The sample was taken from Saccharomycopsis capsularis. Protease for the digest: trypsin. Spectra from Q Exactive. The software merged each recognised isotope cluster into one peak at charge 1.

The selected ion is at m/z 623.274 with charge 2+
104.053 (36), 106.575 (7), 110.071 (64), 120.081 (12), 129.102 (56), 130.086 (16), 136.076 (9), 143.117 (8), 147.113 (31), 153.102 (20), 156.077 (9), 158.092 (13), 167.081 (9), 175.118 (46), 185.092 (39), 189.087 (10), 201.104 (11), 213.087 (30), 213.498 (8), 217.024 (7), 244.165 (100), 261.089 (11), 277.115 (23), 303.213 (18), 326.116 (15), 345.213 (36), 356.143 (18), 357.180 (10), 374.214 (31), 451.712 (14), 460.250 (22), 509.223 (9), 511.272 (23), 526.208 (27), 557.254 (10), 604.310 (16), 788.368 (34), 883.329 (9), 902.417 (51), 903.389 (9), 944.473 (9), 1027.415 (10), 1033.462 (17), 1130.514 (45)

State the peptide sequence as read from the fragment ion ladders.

Charge 2+ and m/z 623.274 put the neutral mass of the precursor at 1244.533 Da.

y series read C-terminus first; origin at water plus a proton (19.018):
y1 175.118: +156.100 = R
y3 374.214: +199.096 = a gap, perhaps A + Q
y4 511.272: +137.058 = H
y6 788.368: +277.096 = a gap, perhaps N + Y
y7 902.417: +114.049 = N
y8 1033.462: +131.045 = M
y9 1130.514: +97.052 = P
Going from the last y ion to the whole peptide (MH+): 115.03 = D

What the steps support is DPMN<277.096>H<199.096>R; they leave the rest open.

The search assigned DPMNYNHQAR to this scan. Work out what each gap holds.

277.096 Da is YN, whose residues add up to 277.106.
199.096 Da is QA, whose residues add up to 199.096.
Peptide mass: 1244.536 Da (calculated).

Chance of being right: 99%
Peak assignments: imm. M = 104.053, imm. H = 110.071, imm. Y = 136.076, y1-NH3 = 158.092, y1 = 175.118, a2 = 185.092, b2 = 213.087, b3-H2O = 326.116, y3 = 374.214, y7²⁺ = 451.712, y4 = 511.272, y6 = 788.368, y7 = 902.417, y8 = 1033.462, y9 = 1130.514